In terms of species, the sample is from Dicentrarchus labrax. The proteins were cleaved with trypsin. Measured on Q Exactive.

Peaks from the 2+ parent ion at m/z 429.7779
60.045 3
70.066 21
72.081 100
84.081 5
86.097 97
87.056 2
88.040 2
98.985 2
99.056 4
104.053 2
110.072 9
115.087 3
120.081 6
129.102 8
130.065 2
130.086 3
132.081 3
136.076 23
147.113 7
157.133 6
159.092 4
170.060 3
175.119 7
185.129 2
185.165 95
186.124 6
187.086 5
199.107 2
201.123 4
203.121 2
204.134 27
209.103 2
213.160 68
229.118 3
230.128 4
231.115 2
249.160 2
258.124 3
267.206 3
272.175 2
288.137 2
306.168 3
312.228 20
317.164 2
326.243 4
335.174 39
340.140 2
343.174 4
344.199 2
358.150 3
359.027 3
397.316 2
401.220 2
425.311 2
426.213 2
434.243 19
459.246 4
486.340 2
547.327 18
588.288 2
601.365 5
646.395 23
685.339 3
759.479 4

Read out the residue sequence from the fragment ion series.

From precursor m/z 429.7779 and charge 2+, the neutral mass comes to 857.541 Da.

y ions, from the C-terminus, starting at water plus a proton (19.018):
y1 147.113: +128.095 = K
y2 204.134: +57.021 = G
y3 335.174: +131.040 = M
y4 434.243: +99.069 = V
y5 547.327: +113.084 = L/I
y6 646.395: +99.068 = V
y7 759.479: +113.084 = L/I
From the final y ion to the full peptide (MH+): 99.07 = V

Beginning at a proton (1.007), read the b ions from the N-terminus:
b2 213.160: +212.153 = a gap, perhaps L/I + V
b3 312.228: +99.068 = V
b4 425.311: +113.083 = L/I

The matching sequence is VLVLVMGK, which has a calculated mass of 857.541 Da. Note that the steps do not separate L from I.

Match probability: 0.99
Fragment annotation: 72.081 = immonium V; 86.097 = immonium L/I; 185.165 = a2+; 213.160 = b2+; 335.174 = y3+; 204.134 = y2+; 646.395 = y6+; 312.228 = b3+; 434.243 = y4+; 547.327 = y5+; 129.102 = y1-H2O+; 147.113 = y1+; 186.124 = y2-H2O+; 84.081 = immonium K-NH3; 326.243 = internal LVL; 759.479 = y7+; 130.086 = y1-NH3+; 425.311 = b4+; 401.220 = internal LVMG; 104.053 = immonium M; 317.164 = y3-H2O+; 344.199 = internal LVM; 231.115 = internal VM; 203.121 = internal VM-CO; 288.137 = internal VMG; 397.316 = a4+